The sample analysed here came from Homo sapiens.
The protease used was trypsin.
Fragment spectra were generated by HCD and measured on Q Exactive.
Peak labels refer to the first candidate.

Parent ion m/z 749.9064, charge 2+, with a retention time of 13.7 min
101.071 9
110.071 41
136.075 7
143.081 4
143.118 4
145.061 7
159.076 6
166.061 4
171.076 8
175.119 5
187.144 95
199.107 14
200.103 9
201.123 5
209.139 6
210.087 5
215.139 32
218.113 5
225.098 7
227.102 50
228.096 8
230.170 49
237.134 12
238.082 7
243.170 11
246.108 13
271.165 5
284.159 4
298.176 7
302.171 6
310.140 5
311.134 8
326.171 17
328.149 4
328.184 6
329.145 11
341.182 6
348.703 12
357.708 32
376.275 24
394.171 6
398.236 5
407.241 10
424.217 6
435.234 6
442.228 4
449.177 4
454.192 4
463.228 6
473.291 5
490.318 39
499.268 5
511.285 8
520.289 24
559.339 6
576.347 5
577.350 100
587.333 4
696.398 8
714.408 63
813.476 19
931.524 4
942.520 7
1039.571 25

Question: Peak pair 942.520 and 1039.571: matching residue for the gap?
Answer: Difference 97.051, in line with proline (P) (residue mass 97.053).

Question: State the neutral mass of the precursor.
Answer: 1497.798 Da, from (m/z − 1.00728) × 2.

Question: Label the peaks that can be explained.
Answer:
376.275 y1 +K[TMT6plex]
490.318 y2 +N
577.350 y3 +S
714.408 y4 +H
813.476 y5 +V
942.520 y6 +E
1039.571 y7 +P
520.289 y7++
215.139 b2 +TL
302.171 b3 +S
473.291 y2-NH3
559.339 y3-H2O
696.398 y4-H2O
511.285 y7-H2O++
284.159 b3-H2O
341.182 b4-H2O
442.228 b5-H2O
187.144 a2
145.061 internal SG
159.076 internal GT
199.107 internal TP
201.123 internal LS
209.139 internal VH-CO
225.098 internal HS
227.102 internal PE
228.096 internal SGT-H2O
237.134 internal VH
246.108 internal SGT
310.140 internal TPE-H2O
326.171 internal PEV
328.149 internal TPE
463.228 internal PEVH
110.071 immonium H
230.170 whole tag

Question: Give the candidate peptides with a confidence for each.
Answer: TLSGTPEVHSNK[TMT6plex] - firm

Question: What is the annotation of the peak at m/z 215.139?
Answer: m/z: 215.139 | Ion: b2 | Description: the first 2 residues (TL), charge 1+

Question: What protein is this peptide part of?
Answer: Collagen alpha-3(VI) chain (COL6A3, P12111), residues 626 to 637.

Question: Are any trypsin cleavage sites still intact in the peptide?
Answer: The peptide contains none.

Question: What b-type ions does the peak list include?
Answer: b2 and b3.